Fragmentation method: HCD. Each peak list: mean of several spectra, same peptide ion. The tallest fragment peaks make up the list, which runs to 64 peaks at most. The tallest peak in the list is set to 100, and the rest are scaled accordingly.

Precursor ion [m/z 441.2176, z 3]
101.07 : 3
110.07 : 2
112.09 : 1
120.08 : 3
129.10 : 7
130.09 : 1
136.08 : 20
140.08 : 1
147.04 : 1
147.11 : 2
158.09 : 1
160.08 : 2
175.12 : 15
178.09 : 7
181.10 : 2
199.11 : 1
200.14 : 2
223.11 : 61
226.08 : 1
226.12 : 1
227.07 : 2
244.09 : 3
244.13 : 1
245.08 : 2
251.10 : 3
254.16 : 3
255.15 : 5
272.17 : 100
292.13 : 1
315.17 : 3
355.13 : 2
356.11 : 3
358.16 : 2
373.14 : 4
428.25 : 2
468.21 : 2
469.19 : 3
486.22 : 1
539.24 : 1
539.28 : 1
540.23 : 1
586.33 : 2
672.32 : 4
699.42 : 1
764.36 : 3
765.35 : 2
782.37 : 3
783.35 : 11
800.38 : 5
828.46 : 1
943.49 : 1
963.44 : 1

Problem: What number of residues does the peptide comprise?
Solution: Number of residues: 11.

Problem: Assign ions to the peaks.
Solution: 175.12 is y1 +R, 272.17 is y2 +P, 586.33 is y5 +AKD, 699.42 is y6 +L, 828.46 is y7 +E, 943.49 is y8 +D, 315.17 is y8^3, 251.10 is b2 +SY, 158.09 is y1-NH3, 254.16 is y2-H2O, 255.15 is y2-NH3, 223.11 is a2, 200.14 is AK internal, 227.07 is DE-H2O internal, 244.09 is QD internal, 244.13 is KD internal, 245.08 is DE internal, 292.13 is YQ internal, 355.13 is QDE-H2O internal, 358.16 is DEL internal, 373.14 is QDE internal, 428.25 is LAKD internal, 486.22 is QDEL internal, 101.07 is Imm-Q, 112.09 is Imm-R-NH3, 136.08 is Imm-Y

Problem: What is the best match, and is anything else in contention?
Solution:
* SYQDELAKDPR (confident)